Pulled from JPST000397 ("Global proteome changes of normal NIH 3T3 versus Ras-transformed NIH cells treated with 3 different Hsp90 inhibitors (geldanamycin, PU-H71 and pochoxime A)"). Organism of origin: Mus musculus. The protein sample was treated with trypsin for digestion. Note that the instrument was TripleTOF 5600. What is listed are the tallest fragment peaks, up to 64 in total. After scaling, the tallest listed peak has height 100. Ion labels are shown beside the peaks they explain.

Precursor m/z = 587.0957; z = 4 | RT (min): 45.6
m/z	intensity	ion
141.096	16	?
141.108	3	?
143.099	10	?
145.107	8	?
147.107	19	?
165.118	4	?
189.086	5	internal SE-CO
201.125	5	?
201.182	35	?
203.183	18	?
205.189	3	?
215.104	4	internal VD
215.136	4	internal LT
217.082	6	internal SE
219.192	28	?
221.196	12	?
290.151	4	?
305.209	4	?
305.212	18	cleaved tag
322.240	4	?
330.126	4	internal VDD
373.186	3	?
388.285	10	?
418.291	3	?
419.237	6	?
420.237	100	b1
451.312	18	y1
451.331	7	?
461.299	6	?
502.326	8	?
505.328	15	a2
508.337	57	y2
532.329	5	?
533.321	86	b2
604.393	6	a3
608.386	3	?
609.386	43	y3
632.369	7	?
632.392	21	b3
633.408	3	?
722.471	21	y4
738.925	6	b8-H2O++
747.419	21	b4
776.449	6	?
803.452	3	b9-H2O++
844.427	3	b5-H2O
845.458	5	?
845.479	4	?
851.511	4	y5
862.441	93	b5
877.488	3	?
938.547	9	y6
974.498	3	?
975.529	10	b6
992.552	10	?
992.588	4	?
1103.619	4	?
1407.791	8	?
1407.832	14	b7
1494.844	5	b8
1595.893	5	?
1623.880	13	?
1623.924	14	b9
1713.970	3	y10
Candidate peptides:
#1 [iTRAQ8plex]-DLVDDLK[iTRAQ8plex]SELTGK[iTRAQ8plex] - 99%
Modifications: an iTRAQ 8-plex tag on the N-terminus, an iTRAQ 8-plex tag on K7 and an iTRAQ 8-plex tag on K13 | Theoretical neutral mass: 2344.3618 Da | Mass error: -3.4 ppm | Protein match: Annexin A5 (Anxa5, P48036) | Location: 62-74 | Species: Mus musculus | Precursor neutral mass: 2344.354 Da